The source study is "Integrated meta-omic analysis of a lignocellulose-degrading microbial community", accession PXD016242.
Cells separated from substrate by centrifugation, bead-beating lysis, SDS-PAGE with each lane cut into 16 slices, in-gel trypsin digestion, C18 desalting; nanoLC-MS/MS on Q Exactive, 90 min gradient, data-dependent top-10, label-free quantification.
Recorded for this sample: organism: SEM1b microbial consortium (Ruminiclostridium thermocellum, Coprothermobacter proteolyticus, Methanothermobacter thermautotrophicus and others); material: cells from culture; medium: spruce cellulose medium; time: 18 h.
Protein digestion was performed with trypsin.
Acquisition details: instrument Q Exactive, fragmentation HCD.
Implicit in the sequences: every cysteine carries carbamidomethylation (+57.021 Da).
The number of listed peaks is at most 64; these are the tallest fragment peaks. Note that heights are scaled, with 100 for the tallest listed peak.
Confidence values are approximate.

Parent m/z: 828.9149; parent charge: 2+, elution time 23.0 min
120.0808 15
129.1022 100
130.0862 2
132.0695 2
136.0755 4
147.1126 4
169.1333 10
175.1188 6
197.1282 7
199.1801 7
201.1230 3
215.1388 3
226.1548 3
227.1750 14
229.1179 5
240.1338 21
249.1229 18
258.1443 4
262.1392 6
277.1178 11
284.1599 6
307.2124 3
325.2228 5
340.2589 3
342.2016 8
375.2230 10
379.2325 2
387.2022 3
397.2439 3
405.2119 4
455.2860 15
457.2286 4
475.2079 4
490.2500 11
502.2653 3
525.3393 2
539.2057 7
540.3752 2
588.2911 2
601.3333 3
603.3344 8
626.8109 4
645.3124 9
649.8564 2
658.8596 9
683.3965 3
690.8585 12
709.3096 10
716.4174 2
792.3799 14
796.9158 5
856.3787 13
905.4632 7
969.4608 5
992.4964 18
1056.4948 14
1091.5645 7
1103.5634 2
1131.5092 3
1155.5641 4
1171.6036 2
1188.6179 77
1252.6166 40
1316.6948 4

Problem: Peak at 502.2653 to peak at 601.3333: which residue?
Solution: Delta = 99.0680; match: valine (V) (residue mass 99.0684).

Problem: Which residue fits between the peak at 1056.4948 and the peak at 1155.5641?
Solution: The peaks are 99.0693 apart, matching valine (V) with residue mass 99.0684.

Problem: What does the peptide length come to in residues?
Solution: Residue count: 14.

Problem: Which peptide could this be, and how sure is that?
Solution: FEKPVSLFGIGCM[+15.9949]R (0.99)

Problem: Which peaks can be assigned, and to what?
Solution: 120.0808 (imm F) | 175.1188 (y1) | 249.1229 (a2) | 277.1178 (b2) | 284.1599 (int. PVS) | 325.2228 (int. KPV) | 387.2022 (b3-H2O) | 397.2439 (int. PVSL) | 405.2119 (b3) | 475.2079 (y4-CH4SO) | 502.2653 (b4) | 539.2057 (y4) | 588.2911 (y5-CH4SO) | 601.3333 (b5) | 626.8109 (y11²⁺) | 645.3124 (y6-CH4SO) | 658.8596 (y12-CH4SO²⁺) | 690.8585 (y12²⁺) | 709.3096 (y6) | 792.3799 (y7-CH4SO) | 796.9158 (precursor-CH4SO²⁺) | 856.3787 (y7) | 905.4632 (y8-CH4SO) | 969.4608 (y8) | 992.4964 (y9-CH4SO) | 1056.4948 (y9) | 1091.5645 (y10-CH4SO) | 1155.5641 (y10) | 1188.6179 (y11-CH4SO) | 1252.6166 (y11)

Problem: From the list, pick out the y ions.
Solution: y1, y4, y6, y7, y8, y9, y10, y11 and y12.

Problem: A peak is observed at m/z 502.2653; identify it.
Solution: Ion b4 is the peak at m/z 502.2653: the first 4 residues (FEKP), charge 1+.

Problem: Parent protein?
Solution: NADP-dependent oxidoreductase domain protein (Cst_c10160, L7VMX5, Thermoclostridium stercorarium), residues 9 to 22.

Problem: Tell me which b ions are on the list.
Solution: b2, b3, b4 and b5.